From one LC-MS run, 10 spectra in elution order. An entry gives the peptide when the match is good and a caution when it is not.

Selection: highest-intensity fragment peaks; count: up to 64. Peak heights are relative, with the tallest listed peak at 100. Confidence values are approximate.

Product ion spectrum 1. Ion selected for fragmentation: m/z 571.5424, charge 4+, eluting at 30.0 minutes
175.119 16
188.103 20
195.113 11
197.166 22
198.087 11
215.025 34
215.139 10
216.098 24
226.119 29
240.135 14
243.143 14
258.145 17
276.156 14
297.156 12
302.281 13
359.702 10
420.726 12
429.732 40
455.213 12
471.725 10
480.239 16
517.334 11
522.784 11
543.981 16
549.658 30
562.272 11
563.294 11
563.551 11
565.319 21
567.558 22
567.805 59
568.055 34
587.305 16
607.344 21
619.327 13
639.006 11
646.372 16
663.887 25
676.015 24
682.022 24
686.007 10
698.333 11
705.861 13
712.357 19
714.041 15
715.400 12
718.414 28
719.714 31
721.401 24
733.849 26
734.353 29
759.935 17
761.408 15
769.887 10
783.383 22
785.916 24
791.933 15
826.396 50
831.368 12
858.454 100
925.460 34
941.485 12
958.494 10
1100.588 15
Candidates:
1. GRGGGGGGFR(me)GFSSGSAVVSGGSRR (0.45)
2. GR(me)GGGGGGFRGFSSGSAVVSGGSRR (0.45)
Marked peaks, assuming the first: b17^2 iso1 734.353; b17^2 733.849; b18^2 783.383; y1 175.119; y7^3 240.135; y6 619.327; y15^2 705.861; b16^2 698.333; y7^2 359.702
Looks chimeric with: KIESEKEDLINKPDEIKEK [z=4] - y2 276.156; y4 517.334; b5 587.305; b6 715.400; y6 761.408; y7 858.454

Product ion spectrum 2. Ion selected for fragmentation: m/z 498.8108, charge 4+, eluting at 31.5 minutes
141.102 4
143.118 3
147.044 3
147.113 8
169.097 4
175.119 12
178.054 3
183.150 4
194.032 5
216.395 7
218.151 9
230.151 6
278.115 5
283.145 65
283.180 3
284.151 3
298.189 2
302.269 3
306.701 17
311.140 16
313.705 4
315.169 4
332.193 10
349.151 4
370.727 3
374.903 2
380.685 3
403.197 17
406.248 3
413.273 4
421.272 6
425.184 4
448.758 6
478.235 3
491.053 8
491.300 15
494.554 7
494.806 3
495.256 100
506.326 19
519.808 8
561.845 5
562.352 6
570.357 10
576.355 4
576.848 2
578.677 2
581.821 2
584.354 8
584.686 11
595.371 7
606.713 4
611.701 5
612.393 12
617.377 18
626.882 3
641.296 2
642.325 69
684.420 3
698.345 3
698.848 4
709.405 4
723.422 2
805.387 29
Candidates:
1. K(me)VLRDNIQGITKPAIRR (0.75)
2. KVLR(me)DNIQGITKPAIRR (0.25)
Marked peaks, assuming the first: y9^2 506.326; y16^3 617.377; y5^2 306.701; b8^2 491.300; y5 612.393; y1 175.119; y15^3 iso1 584.686; y10^2 570.357; y15^3 584.354; b9^2 519.808; prec-NH3^4 494.554; y5-NH3 595.371; y7^2 421.272; y10-NH3^2 561.845; b10^2 576.355; b16^3 606.713; b5^2 313.705; b6^2 370.727; prec-NH3^4 iso1 494.806; b11^2 626.882; b6-NH3 723.422; y5-NH3^2 298.189

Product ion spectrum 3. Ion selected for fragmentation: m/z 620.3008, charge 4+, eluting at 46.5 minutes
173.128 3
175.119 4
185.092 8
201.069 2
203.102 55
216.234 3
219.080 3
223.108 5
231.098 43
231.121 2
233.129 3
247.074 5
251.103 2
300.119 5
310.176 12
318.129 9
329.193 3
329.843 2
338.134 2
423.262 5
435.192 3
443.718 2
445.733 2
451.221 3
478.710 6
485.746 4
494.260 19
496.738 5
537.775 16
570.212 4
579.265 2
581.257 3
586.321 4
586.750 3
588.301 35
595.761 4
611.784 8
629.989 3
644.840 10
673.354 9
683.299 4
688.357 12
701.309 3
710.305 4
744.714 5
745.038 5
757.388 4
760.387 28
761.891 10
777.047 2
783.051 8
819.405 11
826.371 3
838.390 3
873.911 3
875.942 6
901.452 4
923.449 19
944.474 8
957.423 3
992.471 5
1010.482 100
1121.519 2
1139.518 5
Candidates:
1. MDSEKHIDFSITSPYGQGRPGR (0.99)
PTMs: none | Precursor mass error: -0.7 ppm
Marked peaks: y11^2 588.301; y9^2 494.260; y10^2 537.775; y13^2 688.357; y15^2 819.405; y12^2 644.840; y14^2 761.891; y17^2 944.474; y21^3 783.051; b8^2 478.710; y16^2 875.942; b2 247.074; y20^3 744.714; y1 175.119; y9-NH3^2 485.746; b10^2 595.761; y17^3 629.989; y3 329.193; b10-H2O^2 586.750; a2 219.080; y8^2 445.733; y9^3 329.843
Looks chimeric with: TESYSSYIYK [z=2] - b2 231.098; y2 310.176; b3 318.129; y3 423.262; y4 586.321; y5 673.354; y6 760.387; y7 923.449; y8 1010.482; y9 1139.518

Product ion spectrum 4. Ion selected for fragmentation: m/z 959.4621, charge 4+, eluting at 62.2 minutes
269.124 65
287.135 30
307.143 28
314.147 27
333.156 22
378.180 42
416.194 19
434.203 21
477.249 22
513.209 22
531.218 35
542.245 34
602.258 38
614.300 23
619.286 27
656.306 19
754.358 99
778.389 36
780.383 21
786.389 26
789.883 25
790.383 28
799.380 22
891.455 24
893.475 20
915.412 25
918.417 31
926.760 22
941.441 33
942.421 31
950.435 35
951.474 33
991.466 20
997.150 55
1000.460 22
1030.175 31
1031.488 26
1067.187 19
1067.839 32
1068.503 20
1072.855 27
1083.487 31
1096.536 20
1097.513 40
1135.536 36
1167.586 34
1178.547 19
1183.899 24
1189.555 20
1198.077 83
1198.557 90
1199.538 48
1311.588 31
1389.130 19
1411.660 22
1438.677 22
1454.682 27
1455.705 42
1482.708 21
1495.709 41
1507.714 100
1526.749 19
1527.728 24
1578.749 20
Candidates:
1. GASAFNAQVIVMNHPGQISNGYAPVLDC(cam)HTAHVAC(cam)K (0.99)
PTMs: carbamidomethylation on C28 and carbamidomethylation on C35 | Precursor mass error: +0.1 ppm
Marked peaks: y13 1507.714; y13^2 754.358; y22^2 1198.077; b4-H2O 269.124; y27^3 997.150; y3 378.180; b7-NH3 602.258; b6-NH3 531.218; y9^2 542.245; y9 1083.487; y11 1311.588; y28^3 1030.175; b4 287.135; y2 307.143; y14^2 iso1 790.383; internal-NAQ 314.147; y29^3 1072.855; b7 619.286; y7 786.389; y14^2 789.883; y5 614.300; y26^2 1438.677; y4 477.249; y18^2 1000.460; internal-AFN 333.156; b5 434.203; y18-H2O^2 991.466; y30^3 1096.536; y14 1578.749; y22-NH3^2 1189.555; y11^2 656.306; b5-H2O 416.194; y25^2 1389.130

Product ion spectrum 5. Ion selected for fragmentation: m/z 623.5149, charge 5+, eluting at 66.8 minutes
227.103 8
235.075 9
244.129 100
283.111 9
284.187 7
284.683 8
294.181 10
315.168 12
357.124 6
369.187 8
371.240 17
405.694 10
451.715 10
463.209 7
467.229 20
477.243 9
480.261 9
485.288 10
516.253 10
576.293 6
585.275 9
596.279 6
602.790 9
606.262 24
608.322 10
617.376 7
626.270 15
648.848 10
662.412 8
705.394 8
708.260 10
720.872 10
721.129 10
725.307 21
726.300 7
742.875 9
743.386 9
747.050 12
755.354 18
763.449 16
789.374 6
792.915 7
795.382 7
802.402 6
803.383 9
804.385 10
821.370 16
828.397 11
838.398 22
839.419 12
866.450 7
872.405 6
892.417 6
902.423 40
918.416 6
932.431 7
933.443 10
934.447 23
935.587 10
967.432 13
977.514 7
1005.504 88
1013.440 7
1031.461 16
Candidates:
1. SM(ox)NGVEIKPEM(ox)VGHYLGEFSITYKPVR (0.90)
PTMs: oxidation on M2 and oxidation on M11 | Precursor mass error: +0.6 ppm
Marked peaks: y3 371.240; y6 763.449; y19^3 747.050; y11^2 648.848; b2 235.075; y12^2 705.394; b23^3 872.405

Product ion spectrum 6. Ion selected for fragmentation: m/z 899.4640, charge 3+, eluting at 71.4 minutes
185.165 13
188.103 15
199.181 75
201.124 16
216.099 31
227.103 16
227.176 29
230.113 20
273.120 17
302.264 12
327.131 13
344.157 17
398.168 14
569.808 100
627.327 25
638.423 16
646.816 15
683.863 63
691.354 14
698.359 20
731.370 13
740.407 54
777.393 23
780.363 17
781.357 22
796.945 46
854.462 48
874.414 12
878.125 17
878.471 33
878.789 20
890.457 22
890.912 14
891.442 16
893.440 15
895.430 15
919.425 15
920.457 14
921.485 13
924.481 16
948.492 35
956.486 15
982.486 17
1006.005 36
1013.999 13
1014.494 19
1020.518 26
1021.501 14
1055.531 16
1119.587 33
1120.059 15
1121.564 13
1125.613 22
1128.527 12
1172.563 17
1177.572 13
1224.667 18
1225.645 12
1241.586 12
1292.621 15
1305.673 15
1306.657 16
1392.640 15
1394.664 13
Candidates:
1. LTGM(ox)SFRVPTADVSVVDLTC(cam)RLDK (0.60)
Marked peaks: y9 1119.587; y8 1020.518; b8-H2O 890.457; prec-CH4SO^3 878.125; b8-NH3 891.442; b12 1292.621; y11 1305.673; b12^2 646.816; y5 691.354; b14-NH3^2 731.370

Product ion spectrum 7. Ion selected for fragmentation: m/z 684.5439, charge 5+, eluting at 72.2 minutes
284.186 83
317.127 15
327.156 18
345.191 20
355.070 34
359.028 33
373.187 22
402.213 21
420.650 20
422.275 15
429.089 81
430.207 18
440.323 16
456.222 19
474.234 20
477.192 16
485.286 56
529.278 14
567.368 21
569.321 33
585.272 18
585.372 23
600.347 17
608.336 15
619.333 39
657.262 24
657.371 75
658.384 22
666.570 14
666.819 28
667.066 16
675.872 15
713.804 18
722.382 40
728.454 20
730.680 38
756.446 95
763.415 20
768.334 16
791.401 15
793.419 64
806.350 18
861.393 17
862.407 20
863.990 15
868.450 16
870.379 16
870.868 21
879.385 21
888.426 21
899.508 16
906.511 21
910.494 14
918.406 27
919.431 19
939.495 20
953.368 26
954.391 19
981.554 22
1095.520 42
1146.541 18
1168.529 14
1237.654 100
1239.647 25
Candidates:
1. KVVIC(cam)GVPGAFTPTC(cam)DDNHLPSFIANADKFK (0.90)
PTMs: carbamidomethylation on C5 and carbamidomethylation on C15 | Precursor mass error: -0.5 ppm
Marked peaks: y11 1237.654; b7 756.446; b6 657.371; y7 793.419; y19^2 1095.520; y6 722.382; y11^2 619.333; y19^3 730.680; internal-VIC(cam) 373.187; b10 981.554; y8 906.511; y24^3 888.426; internal-PGAFT 474.234; b5 600.347; b4 440.323; y5 608.336; y3 422.275; y12^2 675.872; internal-C(cam)GV 317.127

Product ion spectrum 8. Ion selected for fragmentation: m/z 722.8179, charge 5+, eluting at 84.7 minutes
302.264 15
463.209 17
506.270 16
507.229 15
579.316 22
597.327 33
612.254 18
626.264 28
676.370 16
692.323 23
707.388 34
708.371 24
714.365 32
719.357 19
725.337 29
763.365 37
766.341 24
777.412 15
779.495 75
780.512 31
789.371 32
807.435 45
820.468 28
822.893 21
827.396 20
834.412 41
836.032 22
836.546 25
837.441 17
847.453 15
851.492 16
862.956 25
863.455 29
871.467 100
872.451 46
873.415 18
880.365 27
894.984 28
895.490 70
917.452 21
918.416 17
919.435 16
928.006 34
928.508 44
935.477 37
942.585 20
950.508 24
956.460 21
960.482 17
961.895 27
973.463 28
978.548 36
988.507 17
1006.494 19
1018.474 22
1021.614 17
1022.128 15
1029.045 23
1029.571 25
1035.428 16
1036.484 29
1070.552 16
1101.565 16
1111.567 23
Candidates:
1. NDEELNKLLGEVTIASGGVLPNIHAVLLPKKTVK (0.60)
Marked peaks: y14^2 779.495; b26^3 895.490; y15^2 836.032; b8 956.460; y18^2 942.585; b13-H2O^2 719.357; y20^2 1021.614

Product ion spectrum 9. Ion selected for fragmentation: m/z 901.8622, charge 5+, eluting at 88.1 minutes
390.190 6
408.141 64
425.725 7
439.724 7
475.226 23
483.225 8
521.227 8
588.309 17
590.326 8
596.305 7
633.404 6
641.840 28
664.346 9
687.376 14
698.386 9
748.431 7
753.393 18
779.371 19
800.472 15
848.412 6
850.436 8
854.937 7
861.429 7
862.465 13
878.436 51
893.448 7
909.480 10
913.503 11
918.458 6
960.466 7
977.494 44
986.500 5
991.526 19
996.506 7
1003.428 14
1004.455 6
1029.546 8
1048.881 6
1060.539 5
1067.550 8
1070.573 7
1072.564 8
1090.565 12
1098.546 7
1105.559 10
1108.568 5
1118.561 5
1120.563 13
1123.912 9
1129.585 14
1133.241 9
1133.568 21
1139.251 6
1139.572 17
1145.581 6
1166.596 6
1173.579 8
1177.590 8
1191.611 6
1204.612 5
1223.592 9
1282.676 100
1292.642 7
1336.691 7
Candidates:
1. LGEHNIDVLEGNEQFINAAK(me)IITHPNFNGNTLDNDIM(ox)LIK (0.90)
PTMs: methylation on K20 and oxidation on M37 | Precursor mass error: +1.1 ppm
Marked peaks: b8 878.436; y8 977.494; b9 991.526; b7 779.371; y7 862.465; b10 1120.563; y8-CH4SO 913.503; b30^3 1105.559; b6 664.346; y9-H2O 1072.564; b11 1177.590; b29^3 1067.550; y8-NH3 960.466; y6 748.431; b8^2 439.724; y5 633.404; b15^2 848.412; b7^2 390.190; b31^3 1139.251; y17^2 986.500

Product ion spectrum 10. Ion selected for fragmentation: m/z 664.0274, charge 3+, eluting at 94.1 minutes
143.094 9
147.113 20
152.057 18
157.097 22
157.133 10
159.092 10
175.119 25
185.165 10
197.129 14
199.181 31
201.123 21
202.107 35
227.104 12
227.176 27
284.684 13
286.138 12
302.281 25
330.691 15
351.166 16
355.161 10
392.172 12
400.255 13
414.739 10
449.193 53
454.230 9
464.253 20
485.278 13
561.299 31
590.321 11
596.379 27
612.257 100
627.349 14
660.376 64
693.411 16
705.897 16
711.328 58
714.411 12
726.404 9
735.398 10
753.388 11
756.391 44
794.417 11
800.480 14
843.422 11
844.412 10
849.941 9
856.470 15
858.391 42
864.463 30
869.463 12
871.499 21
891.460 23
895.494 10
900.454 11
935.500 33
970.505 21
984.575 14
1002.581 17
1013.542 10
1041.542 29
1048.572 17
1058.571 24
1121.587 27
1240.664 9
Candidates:
1. GVESVLSNGVLAGFPVLGM(ox)K (0.99)
PTMs: oxidation on M19 | Precursor mass error: -0.1 ppm
Marked peaks: y6 660.376; y9 935.500; y8 864.463; y6-CH4SO 596.379; b2 157.097; y9-CH4SO 871.499; y1 147.113; y4 464.253; y10 1048.572; y3 351.166; y6^2 330.691; y4-CH4SO 400.255; b3 286.138; b9 843.422; b4-H2O 355.161; b5-H2O 454.230

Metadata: Sample source (organism): Ectocarpus siliculosus. The study surveys histone post-translational modifications in the brown alga Ectocarpus by mass spectrometry of gel-purified histones. It combines this census with ChIP-seq and RNA-seq of sporophyte and gametophyte generations to relate histone marks to generation-biased gene expression. The deposited runs are identification runs. Sample conditions: strain: Ec32; material: histones from isolated nuclei; extract: acid-extracted histones, SDS-PAGE gel band, protease digest. Digestion enzyme: trypsin. Instrument: Q Exactive HF-X (fragmentation by HCD).